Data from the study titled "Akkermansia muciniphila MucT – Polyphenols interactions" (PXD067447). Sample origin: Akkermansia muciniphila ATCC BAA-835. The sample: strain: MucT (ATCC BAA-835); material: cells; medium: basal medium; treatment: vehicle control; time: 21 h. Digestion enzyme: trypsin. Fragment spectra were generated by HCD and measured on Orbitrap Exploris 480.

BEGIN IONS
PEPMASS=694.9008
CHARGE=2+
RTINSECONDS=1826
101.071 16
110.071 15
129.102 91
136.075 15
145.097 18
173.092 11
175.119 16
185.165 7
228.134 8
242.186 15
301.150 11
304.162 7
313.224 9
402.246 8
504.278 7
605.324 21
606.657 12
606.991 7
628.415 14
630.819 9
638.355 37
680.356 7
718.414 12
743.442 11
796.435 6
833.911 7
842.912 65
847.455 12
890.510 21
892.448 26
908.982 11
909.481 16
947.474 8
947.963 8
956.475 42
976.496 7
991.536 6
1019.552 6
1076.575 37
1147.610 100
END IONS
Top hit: LKAGEFDLIAVGR
Confidence: firm
Also possible: none found
Modifications: none; Chemical formula: C63H105N17O18; Precursor mass error: +3.4 ppm; Backbone bonds with an ion: 9 of 12; Protein match: NADH:flavin oxidoreductase/NADH oxidase (Amuc_1951, B2UNP8); Neutral mass: 1387.787 Da; Order taken from the database: A10-G12
Peaks accounted for:
m/z 175.119: y_1
m/z 228.134: int. AVG
m/z 242.186: b_2
m/z 313.224: b_3
m/z 402.246: y_4
m/z 628.415: y_6
m/z 638.355: y_12 2+
m/z 743.442: y_7
m/z 890.510: y_8
m/z 1019.552: y_9
m/z 1076.575: y_10
m/z 1147.610: y_11
Looks chimeric with: TAQVPREYYEELTETVR [z=3] - b_2 173.092, b_3 301.150, y_4 504.278, y_5 605.324, y_6 718.414, y_7 847.455, y_8 976.496